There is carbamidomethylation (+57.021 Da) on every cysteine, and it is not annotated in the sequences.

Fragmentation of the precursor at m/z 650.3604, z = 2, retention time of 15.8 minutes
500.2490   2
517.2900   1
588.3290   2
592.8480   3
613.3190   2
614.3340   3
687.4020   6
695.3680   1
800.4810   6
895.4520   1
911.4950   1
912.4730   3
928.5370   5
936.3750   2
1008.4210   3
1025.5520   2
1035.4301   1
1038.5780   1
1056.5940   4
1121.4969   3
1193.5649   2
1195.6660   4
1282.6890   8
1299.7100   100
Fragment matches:
y4 517.29
y5 588.33
y6 687.40
y7 800.48
y8 928.54
y9 1056.59
y10++ 592.85
b5 613.32
b8 912.47
b9 1025.55
y9-H2O 1038.58
b6-NH3 695.37
b8-NH3 895.45
precursor 1299.71
Interpretation: DKQQIVAELQK (prob. 99%)
Formula: C56H98N16O19
Theoretical neutral mass: 1298.7194 Da
Explained intensity: 83%
Bonds covered: 9 of 10
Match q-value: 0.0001
From protein: ATP synthase subunit 5, mitochondrial (PDIGIT_LOCUS12720, A0A9W4XPI7)
Position in protein: 101-111
Species: Periconia digitata
Observed mass: 1298.706 Da
Order not shown by the fragments: Q10-K11

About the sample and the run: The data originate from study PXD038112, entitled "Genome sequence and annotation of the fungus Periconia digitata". Taxonomy: Periconia digitata. Recorded for this sample: strain: Y3 (CNCM I-4278); material: mycelium. Digestion enzyme: trypsin. Instrument used: timsTOF Pro.